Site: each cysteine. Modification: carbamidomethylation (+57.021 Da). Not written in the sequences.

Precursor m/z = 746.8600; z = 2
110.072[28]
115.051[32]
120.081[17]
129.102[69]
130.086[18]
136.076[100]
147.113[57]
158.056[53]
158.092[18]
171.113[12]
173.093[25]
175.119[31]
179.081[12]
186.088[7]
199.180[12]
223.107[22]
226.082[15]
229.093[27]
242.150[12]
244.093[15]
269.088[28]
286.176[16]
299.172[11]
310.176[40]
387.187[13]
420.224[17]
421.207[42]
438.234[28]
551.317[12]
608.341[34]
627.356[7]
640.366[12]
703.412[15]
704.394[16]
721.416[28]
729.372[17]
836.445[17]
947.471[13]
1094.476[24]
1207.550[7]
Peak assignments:
147.113 y1
310.176 y2
438.234 y3
551.317 y4
608.341 y5
836.445 y7
158.056 b1
229.093 b2
129.102 y1-H2O
130.086 y1-NH3
420.224 y3-H2O
421.207 y3-NH3
704.394 y6-NH3
269.088 b3-NH3
171.113 internal LG
226.082 internal NE-H2O
242.150 internal IQ
244.093 internal NE
299.172 internal GIQ
136.076 immonium Y
Peptide matches:
  [Carbamyl]-NAGNEQDLGIQYK	90%
PTMs: carbamylation on the N-terminus; Elemental formula: C62H97N19O24; Calculated monoisotopic mass: 1491.6954 Da; Error: +6.7 ppm; Intensity explained: 64%; Protein: Catenin alpha-1 (CTNNA1, P35221); Residues whose order the peaks leave open: G3-Q6, D7-L8

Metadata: Biological source: Homo sapiens. Experimental condition: material: lung tissue; clinical group: lung squamous cell carcinoma tumor; method: label-free LC-MS/MS, Q Exactive, basic reversed-phase fractionation; fraction: bRPLC fraction 02. Protease used: trypsin. Note that fragmentation was by HCD.